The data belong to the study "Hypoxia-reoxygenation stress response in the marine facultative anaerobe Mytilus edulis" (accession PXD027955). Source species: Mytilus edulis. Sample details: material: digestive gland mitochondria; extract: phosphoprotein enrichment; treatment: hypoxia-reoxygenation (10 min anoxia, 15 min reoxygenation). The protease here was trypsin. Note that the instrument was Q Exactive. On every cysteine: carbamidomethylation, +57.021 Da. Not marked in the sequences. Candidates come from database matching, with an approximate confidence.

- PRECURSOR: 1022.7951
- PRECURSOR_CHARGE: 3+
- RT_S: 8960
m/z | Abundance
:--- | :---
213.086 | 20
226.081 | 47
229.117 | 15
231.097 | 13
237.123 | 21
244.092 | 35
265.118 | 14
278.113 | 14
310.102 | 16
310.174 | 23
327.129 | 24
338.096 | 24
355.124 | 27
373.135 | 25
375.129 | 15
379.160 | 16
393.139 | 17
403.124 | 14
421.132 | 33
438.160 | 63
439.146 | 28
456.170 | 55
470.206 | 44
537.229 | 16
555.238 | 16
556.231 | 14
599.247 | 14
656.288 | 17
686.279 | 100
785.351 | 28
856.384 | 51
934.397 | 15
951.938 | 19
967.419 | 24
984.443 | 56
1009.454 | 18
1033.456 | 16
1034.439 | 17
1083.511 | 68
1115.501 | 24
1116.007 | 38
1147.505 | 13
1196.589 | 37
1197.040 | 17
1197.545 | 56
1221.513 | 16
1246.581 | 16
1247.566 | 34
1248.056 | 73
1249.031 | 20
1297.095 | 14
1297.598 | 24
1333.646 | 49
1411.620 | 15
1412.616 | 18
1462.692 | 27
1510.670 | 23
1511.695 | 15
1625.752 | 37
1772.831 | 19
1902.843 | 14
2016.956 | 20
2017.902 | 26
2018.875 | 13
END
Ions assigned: 310.174 [y2+ +YK] | 470.206 [y3+ +C] | 599.247 [y4+ +E] | 686.279 [y5+ +S] | 785.351 [y6+ +V] | 856.384 [y7+ +A] | 984.443 [y8+ +Q] | 1083.511 [y9+ +V] | 1196.589 [y10+ +L] | 1333.646 [y11+ +H] | 1462.692 [y12+ +E] | 1625.752 [y13+ +Y] | 1772.831 [y14+ +F] | 1115.501 [y18++] | 1197.040 [y19++ +Y] | 1247.566 [y20++ +T] | 1297.095 [y21++ +V] | 244.092 [b2+ +EN] | 373.135 [b3+ +E] | 967.419 [y8-NH3+] | 226.081 [b2-H2O+] | 355.124 [b3-H2O+] | 456.170 [b4-H2O+] | 555.238 [b5-H2O+] | 556.231 [b5-NH3+] | 656.288 [b6-H2O+] | 1033.456 [b9-NH3+] | 213.086 [int. ET-H2O] | 231.097 [int. ET] | 237.123 [int. TY-CO] | 265.118 [int. TY] | 278.113 [int. YN] | 379.160 [int. TYN] | 1116.007 [y18++ 13C] | 1297.598 [y21++ 13C]
Candidates, best first:
1. ENETVTYNVDEFYEHLVQAVSECYK (confidence 99%)
Molecular formula: C135H196N32O48S | Calculated monoisotopic mass: 3065.3600 Da | Mass error: +1.1 ppm | Intensity explained: 62% | Bond coverage: 19 of 24 | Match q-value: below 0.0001 | Residues the ladder does not order: E1-N2, N8-E11, Y24-K25